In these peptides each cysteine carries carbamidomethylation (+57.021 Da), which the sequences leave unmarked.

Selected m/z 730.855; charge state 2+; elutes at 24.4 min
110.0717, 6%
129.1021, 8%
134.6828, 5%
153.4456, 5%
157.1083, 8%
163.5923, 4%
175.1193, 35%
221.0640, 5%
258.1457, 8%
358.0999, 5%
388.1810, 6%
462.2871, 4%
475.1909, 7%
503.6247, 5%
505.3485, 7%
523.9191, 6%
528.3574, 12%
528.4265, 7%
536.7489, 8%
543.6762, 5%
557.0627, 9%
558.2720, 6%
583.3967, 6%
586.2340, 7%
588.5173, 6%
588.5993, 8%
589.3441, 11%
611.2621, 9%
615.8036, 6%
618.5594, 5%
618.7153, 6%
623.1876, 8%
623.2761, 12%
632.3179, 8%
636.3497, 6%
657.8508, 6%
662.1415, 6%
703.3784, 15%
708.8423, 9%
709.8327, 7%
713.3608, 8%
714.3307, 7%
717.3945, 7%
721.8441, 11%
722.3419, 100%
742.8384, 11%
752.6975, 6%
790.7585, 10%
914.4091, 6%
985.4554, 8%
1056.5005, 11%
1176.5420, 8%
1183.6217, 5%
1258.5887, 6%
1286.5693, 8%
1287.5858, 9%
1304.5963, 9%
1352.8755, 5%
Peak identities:
175.1193: y1
1176.5420: y11
1304.5963: y12
558.2720: b4
914.4091: b8
985.4554: b9
1056.5005: b10
1286.5693: b12
157.1083: y1-H2O
388.1810: y3-NH3
1287.5858: y12-NH3
1258.5887: a12
721.8441: parent-H2O^2
722.3419: parent-NH3^2
Sequence: RQLCGGNQAATER
ID confidence: secure, 99%
PTMs: only the fixed ones
Formula: C56H97N23O21S
Calculated mass: 1459.6950 Da
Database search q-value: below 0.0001
Protein match: Ran-binding protein 10 (Ranbp10, Q6VN19)
Residues: 498-510
Taxon: Mus musculus
Measured neutral mass: 1459.695 Da
Order taken from the database: L3-C4, G5-Q8, T11-E12

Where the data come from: Sampled organism(s): Mus musculus. Recorded for this sample: strain: Pkd1 flox/flox; Pax8rtTA; TetOCre; material: primary kidney cell culture; extract: anti-Anks3 immunoprecipitate, 75 kDa gel band. Digested with trypsin. Tandem mass spectra were obtained on Q Exactive Plus.